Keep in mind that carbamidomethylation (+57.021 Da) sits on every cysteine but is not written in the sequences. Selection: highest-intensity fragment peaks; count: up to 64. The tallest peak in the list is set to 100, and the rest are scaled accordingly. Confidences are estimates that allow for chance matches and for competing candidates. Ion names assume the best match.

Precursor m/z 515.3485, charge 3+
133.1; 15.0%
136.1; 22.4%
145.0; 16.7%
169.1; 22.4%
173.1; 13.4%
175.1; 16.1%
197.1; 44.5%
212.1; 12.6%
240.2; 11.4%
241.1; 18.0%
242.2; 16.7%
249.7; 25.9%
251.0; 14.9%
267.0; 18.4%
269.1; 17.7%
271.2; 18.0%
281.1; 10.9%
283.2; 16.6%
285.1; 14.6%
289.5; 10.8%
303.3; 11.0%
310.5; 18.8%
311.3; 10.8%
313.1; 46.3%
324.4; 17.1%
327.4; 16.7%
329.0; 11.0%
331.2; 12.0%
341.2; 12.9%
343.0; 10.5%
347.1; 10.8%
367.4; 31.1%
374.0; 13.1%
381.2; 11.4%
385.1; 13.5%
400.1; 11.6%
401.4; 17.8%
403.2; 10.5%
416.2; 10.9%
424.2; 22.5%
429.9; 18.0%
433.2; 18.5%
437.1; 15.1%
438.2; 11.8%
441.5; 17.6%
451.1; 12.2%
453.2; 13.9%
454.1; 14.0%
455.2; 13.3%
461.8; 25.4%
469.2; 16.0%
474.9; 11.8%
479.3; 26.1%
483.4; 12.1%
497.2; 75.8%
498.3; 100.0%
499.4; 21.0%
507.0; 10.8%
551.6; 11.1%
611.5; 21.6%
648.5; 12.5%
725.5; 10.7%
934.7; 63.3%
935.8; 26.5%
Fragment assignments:
175.1 y1
401.4 y3
498.3 y4
611.5 y5
934.7 y8
173.1 b2
499.4 y4+i
935.8 y8+i
Peptide: ATPVIKPIILPLLR
Est. probability: 0.99
Alternatives: n/a
Molecular formula: C75H134N18O16
Precursor error: +0.7 ppm
Matched intensity: 22%
Bond coverage: 6 of 13
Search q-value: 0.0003
Organism: Mus musculus
Neutral mass: 1543.024 Da

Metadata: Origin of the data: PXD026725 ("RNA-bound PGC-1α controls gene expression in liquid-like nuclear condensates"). Taxon: Mus musculus. The study asks how the C-terminal domain of the transcriptional coactivator PGC-1α binds RNA and assembles protein complexes in muscle cells. Recombinant His-tagged PGC-1α CTD was used to pull down interacting proteins from C2C12 myotube nuclear extracts, with or without RNase treatment, against no-bait controls; TMT proteomics was also performed. Digest: trypsin. The fragment scans are low resolution (about ±0.5 m/z).